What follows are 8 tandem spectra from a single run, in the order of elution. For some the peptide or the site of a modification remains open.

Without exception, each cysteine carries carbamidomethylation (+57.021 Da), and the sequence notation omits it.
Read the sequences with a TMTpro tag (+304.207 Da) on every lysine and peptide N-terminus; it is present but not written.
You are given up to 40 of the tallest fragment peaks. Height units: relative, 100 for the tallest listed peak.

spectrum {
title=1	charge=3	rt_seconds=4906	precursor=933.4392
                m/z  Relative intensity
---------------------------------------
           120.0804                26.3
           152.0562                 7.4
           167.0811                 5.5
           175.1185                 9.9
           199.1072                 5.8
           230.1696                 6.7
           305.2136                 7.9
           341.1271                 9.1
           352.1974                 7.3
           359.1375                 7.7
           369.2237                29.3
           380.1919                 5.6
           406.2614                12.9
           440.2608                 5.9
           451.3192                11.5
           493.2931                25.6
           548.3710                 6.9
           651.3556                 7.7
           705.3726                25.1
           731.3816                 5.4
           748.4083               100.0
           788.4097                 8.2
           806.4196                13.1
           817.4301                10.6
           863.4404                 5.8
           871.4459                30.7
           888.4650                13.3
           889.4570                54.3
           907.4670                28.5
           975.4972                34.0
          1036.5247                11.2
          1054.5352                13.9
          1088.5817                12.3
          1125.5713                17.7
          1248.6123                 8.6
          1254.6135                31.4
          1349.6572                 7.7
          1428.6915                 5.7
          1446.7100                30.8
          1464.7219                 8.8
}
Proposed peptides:
  TSPDTTFAEPTCLSAS[+79.9663]PPNAPPR, probability 99%
PTMs: phosphorylation on S16; Monoisotopic mass: 2797.2955 Da; Bond coverage: 13 of 22
What each peak is: 120.0804 [F immonium]; 175.1185 [y1]; 199.1072 [int. PT]; 305.2136 [cleaved tag]; 341.1271 [int. PTC-H2O]; 352.1974 [y3-NH3]; 359.1375 [int. PTC]; 369.2237 [y3]; 380.1919 [int. PPNA]; 406.2614 [b1]; 440.2608 [y4]; 493.2931 [b2]; 651.3556 [y6]; 705.3726 [b4]; 731.3816 [y7-NH3]; 748.4083 [y7]; 788.4097 [b5-H2O]; 806.4196 [b5]; 817.4301 [y8-H3PO4]; 888.4650 [y9-H3PO4]; 889.4570 [b6-H2O]; 907.4670 [b6]; 975.4972 [y10-H3PO4]; 1036.5247 [b7-H2O]; 1054.5352 [b7]; 1088.5817 [y11-H3PO4]; 1125.5713 [b8]; 1248.6123 [y12-H3PO4]; 1254.6135 [b9]; 1349.6572 [y13-H3PO4]; 1446.7100 [y14-H3PO4]

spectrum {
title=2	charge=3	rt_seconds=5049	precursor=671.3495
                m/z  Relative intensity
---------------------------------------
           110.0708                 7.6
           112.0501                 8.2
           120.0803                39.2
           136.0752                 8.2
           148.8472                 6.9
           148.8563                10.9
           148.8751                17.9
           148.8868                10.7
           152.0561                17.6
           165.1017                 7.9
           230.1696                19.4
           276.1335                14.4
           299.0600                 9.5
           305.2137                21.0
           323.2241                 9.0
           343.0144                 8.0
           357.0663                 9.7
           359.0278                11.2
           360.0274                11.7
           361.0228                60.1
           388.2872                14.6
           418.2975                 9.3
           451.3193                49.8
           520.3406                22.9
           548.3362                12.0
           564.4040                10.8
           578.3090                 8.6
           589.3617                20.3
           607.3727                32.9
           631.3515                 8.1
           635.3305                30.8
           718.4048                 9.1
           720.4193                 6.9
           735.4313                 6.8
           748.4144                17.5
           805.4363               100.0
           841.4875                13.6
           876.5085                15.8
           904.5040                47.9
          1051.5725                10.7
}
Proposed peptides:
  SGEGLGVFQQSS[+79.9663]K, probability 95%
  SGEGLGVFQQS[+79.9663]SK, probability 5%
Positional isomers that this scan does not fully resolve.
PTMs: phosphorylation on S12; Monoisotopic mass: 2011.0273 Da; Bond coverage: 7 of 12
What each peak is, assuming the first: 120.0803 [F immonium]; 276.1335 [int. FQ]; 305.2137 [cleaved tag]; 451.3193 [y1]; 520.3406 [y2-H3PO4]; 578.3090 [b3]; 607.3727 [y3-H3PO4]; 635.3305 [b4]; 720.4193 [a5]; 735.4313 [y4-H3PO4]; 748.4144 [b5]; 805.4363 [b6]; 876.5085 [a7]; 904.5040 [b7]; 1051.5725 [b8]

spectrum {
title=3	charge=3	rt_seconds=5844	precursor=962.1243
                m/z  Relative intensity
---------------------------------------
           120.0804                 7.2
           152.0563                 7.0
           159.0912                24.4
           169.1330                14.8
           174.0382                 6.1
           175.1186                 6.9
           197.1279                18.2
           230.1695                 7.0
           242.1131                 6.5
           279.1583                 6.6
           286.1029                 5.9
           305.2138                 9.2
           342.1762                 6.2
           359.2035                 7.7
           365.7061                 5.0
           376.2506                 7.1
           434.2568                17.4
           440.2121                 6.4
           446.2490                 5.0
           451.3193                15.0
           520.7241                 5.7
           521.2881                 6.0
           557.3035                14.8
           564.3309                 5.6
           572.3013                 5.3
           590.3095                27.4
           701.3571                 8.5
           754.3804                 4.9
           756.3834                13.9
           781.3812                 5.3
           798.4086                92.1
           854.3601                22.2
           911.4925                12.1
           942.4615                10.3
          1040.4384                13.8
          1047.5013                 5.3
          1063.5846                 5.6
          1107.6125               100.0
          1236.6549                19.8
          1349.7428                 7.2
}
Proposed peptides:
  ESS[+79.9663]PSWSTDSSLEPVLPGSPTPSR, probability 98%
PTMs: phosphorylation on S3; Monoisotopic mass: 2883.3500 Da; Bond coverage: 11 of 23
What each peak is: 159.0912 [W immonium]; 169.1330 [int. PV-CO]; 175.1186 [y1]; 197.1279 [int. PV]; 242.1131 [int. PGS]; 279.1583 [y5^2+]; 305.2138 [cleaved tag]; 342.1762 [y3-NH3]; 359.2035 [y3]; 434.2568 [b1]; 440.2121 [int. PGSPT]; 521.2881 [b2]; 557.3035 [y5]; 590.3095 [b3-H3PO4]; 701.3571 [y7]; 781.3812 [y8-NH3]; 798.4086 [y8]; 854.3601 [b5-H2O]; 911.4925 [y9]; 1040.4384 [b6-H2O]; 1047.5013 [b7-H3PO4]; 1107.6125 [y11]; 1236.6549 [y12]; 1349.7428 [y13]

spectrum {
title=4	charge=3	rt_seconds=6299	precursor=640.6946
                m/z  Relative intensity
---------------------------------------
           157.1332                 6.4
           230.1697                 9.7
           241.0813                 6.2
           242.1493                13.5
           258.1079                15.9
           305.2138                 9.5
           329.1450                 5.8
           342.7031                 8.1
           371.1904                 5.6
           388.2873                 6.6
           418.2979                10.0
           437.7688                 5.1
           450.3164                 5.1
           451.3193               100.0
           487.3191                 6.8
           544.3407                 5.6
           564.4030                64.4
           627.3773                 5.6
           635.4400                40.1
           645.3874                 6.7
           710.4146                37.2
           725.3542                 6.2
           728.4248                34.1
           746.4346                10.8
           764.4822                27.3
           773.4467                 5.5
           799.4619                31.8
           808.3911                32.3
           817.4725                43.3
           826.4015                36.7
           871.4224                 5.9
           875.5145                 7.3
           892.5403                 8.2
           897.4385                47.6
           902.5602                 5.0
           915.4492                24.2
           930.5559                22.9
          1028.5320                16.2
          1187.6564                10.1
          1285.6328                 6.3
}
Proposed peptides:
  IS[+79.9663]GTTALQEALK, probability 98%
PTMs: phosphorylation on S2; Monoisotopic mass: 1919.0626 Da; Bond coverage: 7 of 11
What each peak is: 242.1493 [int. LQ]; 258.1079 [int. QE]; 305.2138 [cleaved tag]; 329.1450 [int. QEA]; 371.1904 [int. LQE]; 418.2979 [b1]; 437.7688 [y5-H2O^2+]; 451.3193 [y1]; 487.3191 [b2-H3PO4]; 544.3407 [b3-H3PO4]; 564.4030 [y2]; 635.4400 [y3]; 645.3874 [b4-H3PO4]; 725.3542 [b4-H2O]; 746.4346 [b5-H3PO4]; 764.4822 [y4]; 817.4725 [b6-H3PO4]; 826.4015 [b5-H2O]; 875.5145 [y5-NH3]; 892.5403 [y5]; 897.4385 [b6-H2O]; 915.4492 [b6]; 930.5559 [b7-H3PO4]; 1028.5320 [b7]; 1187.6564 [b9-H3PO4]; 1285.6328 [b9]

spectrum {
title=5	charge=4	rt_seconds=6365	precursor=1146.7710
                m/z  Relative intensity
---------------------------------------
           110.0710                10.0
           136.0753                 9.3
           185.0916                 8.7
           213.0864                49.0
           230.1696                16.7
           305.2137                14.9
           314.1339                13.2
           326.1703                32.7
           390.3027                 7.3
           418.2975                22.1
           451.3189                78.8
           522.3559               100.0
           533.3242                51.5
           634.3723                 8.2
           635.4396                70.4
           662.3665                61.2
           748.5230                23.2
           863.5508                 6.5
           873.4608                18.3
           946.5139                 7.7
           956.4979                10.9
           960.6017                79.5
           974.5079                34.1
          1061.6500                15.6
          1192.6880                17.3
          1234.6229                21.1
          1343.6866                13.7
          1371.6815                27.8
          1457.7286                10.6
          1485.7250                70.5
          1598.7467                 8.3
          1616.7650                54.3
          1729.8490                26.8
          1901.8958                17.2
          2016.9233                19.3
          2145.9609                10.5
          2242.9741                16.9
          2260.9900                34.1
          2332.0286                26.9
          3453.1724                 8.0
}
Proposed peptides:
  IDEPNTPYHNMIGDDEDAYSDS[+79.9663]EGNEVMTPDILAK, probability 50%
  IDEPNTPYHNMIGDDEDAYS[+79.9663]DSEGNEVMTPDILAK, probability 50%
Positional isomers that this scan does not fully resolve.
What each peak is, assuming the first: 110.0710 [H immonium]; 136.0753 [Y immonium]; 185.0916 [int. PD-CO]; 213.0864 [int. PD]; 305.2137 [cleaved tag]; 314.1339 [int. TPD]; 326.1703 [int. PDI]; 390.3027 [a1]; 418.2975 [b1]; 451.3189 [y1]; 522.3559 [y2]; 533.3242 [b2]; 634.3723 [a3]; 635.4396 [y3]; 662.3665 [b3]; 748.5230 [y4]; 863.5508 [y5]; 873.4608 [b5]; 946.5139 [a6]; 956.4979 [b6-H2O]; 960.6017 [y6]; 974.5079 [b6]; 1061.6500 [y7]; 1192.6880 [y8]; 1234.6229 [b8]; 1343.6866 [a9]; 1371.6815 [b9]; 1457.7286 [a10]; 1485.7250 [b10]; 1598.7467 [b11-H2O]; 1616.7650 [b11]; 1729.8490 [b12]; 1901.8958 [b14]; 2016.9233 [b15]; 2145.9609 [b16]; 2242.9741 [b17-H2O]; 2260.9900 [b17]; 2332.0286 [b18]

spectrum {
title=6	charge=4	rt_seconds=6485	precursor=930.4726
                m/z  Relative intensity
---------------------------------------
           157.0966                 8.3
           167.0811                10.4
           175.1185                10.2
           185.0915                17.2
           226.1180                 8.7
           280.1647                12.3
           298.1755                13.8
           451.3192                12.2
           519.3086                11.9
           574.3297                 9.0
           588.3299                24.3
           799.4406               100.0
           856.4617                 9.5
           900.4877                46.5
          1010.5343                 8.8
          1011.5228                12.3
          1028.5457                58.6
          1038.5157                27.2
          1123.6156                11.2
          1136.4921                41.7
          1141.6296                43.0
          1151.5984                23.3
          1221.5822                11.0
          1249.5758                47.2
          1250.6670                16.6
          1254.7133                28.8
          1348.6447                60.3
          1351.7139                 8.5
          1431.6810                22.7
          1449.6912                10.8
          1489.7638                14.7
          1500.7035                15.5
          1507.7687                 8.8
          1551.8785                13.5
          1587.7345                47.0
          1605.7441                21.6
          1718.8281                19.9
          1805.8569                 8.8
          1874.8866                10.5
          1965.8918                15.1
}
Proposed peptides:
  VDS[+79.9663]PSHELVTSSLCSPSPSLLLQTPQAQSLR, probability 85%
PTMs: phosphorylation on S3; Monoisotopic mass: 3717.8609 Da; Bond coverage: 13 of 30
What each peak is: 157.0966 [int. PS-CO]; 167.0811 [int. PS-H2O]; 175.1185 [y1]; 185.0915 [int. PS]; 226.1180 [int. PQ]; 280.1647 [int. PSL-H2O]; 298.1755 [int. PSL]; 519.3086 [b2]; 574.3297 [y5]; 588.3299 [b3-H3PO4]; 799.4406 [y7]; 900.4877 [y8]; 1010.5343 [y9-H2O]; 1011.5228 [y9-NH3]; 1028.5457 [y9]; 1038.5157 [b7-H3PO4]; 1123.6156 [y10-H2O]; 1136.4921 [b7]; 1141.6296 [y10]; 1151.5984 [b8-H3PO4]; 1221.5822 [a8]; 1249.5758 [b8]; 1250.6670 [b9-H3PO4]; 1254.7133 [y11]; 1348.6447 [b9]; 1351.7139 [b10-H3PO4]; 1431.6810 [b10-H2O]; 1449.6912 [b10]; 1551.8785 [y14]; 1605.7441 [b12-H2O]; 1718.8281 [b13-H2O]; 1965.8918 [b15-H2O]

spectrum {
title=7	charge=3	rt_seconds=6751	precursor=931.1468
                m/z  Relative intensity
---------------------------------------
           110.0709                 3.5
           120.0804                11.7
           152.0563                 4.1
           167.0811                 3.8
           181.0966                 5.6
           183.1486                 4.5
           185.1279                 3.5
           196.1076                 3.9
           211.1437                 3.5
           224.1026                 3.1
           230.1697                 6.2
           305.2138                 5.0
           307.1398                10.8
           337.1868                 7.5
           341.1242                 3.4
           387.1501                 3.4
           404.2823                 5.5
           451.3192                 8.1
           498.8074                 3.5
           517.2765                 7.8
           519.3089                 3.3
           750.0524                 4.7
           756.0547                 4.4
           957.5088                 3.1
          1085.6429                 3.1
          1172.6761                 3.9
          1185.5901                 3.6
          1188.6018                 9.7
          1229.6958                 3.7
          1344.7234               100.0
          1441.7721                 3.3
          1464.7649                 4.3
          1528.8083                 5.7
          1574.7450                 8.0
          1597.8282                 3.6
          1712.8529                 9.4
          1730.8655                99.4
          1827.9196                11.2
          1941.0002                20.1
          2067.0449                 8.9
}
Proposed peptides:
  KSSSSSGDPSSDPLGS[+79.9663]PTLLAL, probability 85%
PTMs: phosphorylation on S16; Monoisotopic mass: 2790.4185 Da; Bond coverage: 9 of 21
What each peak is: 183.1486 [int. PL-CO]; 185.1279 [y2-H2O]; 211.1437 [int. PL]; 305.2138 [cleaved tag]; 387.1501 [int. DPSS]; 1085.6429 [b5]; 1172.6761 [b6]; 1229.6958 [b7]; 1344.7234 [b8]; 1441.7721 [b9]; 1464.7649 [y15-H3PO4]; 1528.8083 [b10]; 1597.8282 [b11-H2O]; 1712.8529 [b12-H2O]; 1730.8655 [b12]; 1827.9196 [b13]; 1941.0002 [b14]; 2067.0449 [b16-H3PO4]

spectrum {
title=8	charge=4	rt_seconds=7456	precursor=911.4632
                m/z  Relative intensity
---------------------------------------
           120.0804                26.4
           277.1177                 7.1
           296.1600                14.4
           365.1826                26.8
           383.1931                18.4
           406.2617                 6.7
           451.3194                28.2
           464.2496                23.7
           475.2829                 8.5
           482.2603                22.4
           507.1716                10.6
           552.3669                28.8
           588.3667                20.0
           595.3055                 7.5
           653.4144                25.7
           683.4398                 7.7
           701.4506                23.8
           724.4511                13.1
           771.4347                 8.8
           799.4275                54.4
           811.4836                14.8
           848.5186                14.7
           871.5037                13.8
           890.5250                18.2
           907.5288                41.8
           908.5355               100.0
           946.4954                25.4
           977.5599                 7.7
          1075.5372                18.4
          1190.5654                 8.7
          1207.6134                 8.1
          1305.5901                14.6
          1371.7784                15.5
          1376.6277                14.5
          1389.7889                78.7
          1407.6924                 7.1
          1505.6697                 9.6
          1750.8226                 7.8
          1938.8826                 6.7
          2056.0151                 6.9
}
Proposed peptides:
  TS[+79.9663]LLFEDDAESGSSLFGLPPTSVPSATTK, probability 98%
PTMs: phosphorylation on S2; Monoisotopic mass: 3641.8251 Da; Bond coverage: 15 of 28
What each peak is: 120.0804 [F immonium]; 277.1177 [int. FE]; 296.1600 [int. PPT]; 383.1931 [int. PPTS]; 406.2617 [b1]; 451.3194 [y1]; 475.2829 [b2-H3PO4]; 482.2603 [int. PPTSV]; 507.1716 [int. FEDD]; 552.3669 [y2]; 588.3667 [b3-H3PO4]; 653.4144 [y3]; 701.4506 [b4-H3PO4]; 724.4511 [y4]; 771.4347 [a4]; 799.4275 [b4]; 811.4836 [y5]; 848.5186 [b5-H3PO4]; 890.5250 [y6-H2O]; 908.5355 [y6]; 946.4954 [b5]; 977.5599 [b6-H3PO4]; 1075.5372 [b6]; 1190.5654 [b7]; 1207.6134 [b8-H3PO4]; 1305.5901 [b8]; 1371.7784 [y11-H2O]; 1376.6277 [b9]; 1389.7889 [y11]; 1407.6924 [b10-H3PO4]; 1505.6697 [b10]

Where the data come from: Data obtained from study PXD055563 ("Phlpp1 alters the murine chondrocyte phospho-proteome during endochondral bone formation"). The sample was prepared from Mus musculus. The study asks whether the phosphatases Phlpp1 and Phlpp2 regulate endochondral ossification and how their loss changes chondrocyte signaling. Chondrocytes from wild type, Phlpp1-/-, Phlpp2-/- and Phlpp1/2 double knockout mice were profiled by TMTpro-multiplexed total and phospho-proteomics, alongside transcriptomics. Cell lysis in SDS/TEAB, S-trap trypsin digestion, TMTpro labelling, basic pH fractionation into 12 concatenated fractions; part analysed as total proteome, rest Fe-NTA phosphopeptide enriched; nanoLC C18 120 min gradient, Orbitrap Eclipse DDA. Sample details: material: chondrocytes; extract: phosphopeptide enriched (Fe-NTA); fraction: 01. Digest: trypsin.